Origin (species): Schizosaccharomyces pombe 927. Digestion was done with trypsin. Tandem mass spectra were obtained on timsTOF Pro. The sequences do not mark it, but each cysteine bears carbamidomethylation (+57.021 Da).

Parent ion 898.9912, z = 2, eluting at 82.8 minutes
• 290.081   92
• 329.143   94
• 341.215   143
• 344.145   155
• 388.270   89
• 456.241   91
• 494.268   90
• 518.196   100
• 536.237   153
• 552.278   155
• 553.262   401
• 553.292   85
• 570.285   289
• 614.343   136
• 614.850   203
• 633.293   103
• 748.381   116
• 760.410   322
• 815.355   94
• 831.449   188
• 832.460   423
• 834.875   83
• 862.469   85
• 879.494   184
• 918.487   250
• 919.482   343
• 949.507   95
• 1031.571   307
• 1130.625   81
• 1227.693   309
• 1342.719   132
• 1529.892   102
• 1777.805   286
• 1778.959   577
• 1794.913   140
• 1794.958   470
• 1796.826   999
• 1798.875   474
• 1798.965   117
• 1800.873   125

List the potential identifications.
1) QLVNDPVLSANMQLVR, 0.99

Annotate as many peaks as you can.
VND internal = 329.143 | b3 = 341.215 | b5-H2O = 552.278 | b5-NH3 = 553.262 | b5 = 570.285 | y11++ = 614.343 | y11++ isotope = 614.850 | y6 = 760.410 | y7 = 831.449 | b8-NH3 = 862.469 | b8 = 879.494 | y8 = 918.487 | b9-NH3 = 949.507 | y9 = 1031.571 | y10 = 1130.625 | y11 = 1227.693 | y12 = 1342.719

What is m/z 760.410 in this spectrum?
The peak at m/z 760.410 is the ion y6, which here means the last 6 residues (NMQLVR), charge 1+.